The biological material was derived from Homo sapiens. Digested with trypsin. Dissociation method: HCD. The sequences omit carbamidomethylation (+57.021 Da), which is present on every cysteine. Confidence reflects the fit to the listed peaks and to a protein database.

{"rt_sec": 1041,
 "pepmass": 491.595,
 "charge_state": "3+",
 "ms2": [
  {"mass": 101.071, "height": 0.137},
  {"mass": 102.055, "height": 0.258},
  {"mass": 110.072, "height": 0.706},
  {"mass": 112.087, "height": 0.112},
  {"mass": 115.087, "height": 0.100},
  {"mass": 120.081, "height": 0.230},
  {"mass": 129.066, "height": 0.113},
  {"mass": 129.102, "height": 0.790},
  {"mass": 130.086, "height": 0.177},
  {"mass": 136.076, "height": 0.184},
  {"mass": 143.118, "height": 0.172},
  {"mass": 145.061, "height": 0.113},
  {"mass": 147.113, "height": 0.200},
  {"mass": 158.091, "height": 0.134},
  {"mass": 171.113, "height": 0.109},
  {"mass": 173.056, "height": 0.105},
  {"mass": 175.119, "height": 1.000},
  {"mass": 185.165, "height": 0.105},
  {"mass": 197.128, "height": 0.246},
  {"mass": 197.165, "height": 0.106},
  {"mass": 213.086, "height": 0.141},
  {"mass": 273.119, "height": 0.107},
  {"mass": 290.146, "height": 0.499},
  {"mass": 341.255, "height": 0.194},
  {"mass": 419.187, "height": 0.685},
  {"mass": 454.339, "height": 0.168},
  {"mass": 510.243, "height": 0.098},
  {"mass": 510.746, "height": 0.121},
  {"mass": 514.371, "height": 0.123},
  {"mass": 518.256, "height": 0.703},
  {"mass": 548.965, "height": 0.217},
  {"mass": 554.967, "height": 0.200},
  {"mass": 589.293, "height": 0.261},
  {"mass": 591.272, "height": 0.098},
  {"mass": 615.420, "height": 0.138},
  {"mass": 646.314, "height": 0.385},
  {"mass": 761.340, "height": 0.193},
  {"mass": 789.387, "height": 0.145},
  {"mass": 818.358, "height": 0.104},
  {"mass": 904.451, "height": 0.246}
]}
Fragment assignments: 175.119 [y_1 +R] | 290.146 [y_2 +D] | 419.187 [y_3 +E] | 518.256 [y_4 +V] | 589.293 [y_5 +A] | 646.314 [y_6 +G] | 761.340 [y_7 +N[+0.9840]] | 818.358 [y_8 +G] | 341.255 [b_3 +KLV] | 454.339 [b_4 +I] | 158.091 [y_1-NH3] | 273.119 [y_2-NH3] | 101.071 [internal GA-CO] | 129.066 [internal GA] | 143.118 [internal AV-CO] | 145.061 [internal SG] | 171.113 [internal AV] | 173.056 [internal GN[+0.9840]] | 102.055 [imm(E)] | 112.087 [imm(R-NH3)]
Ranking:
1. KLVINSGN[+0.9840]GAVEDR: very strong, 99%
PTMs: deamidation on N8; Elemental formula: C61H105N19O23; Theoretical neutral mass: 1471.7631 Da; Matched intensity: 56%; Bonds covered: 10 of 13; Species: Homo sapiens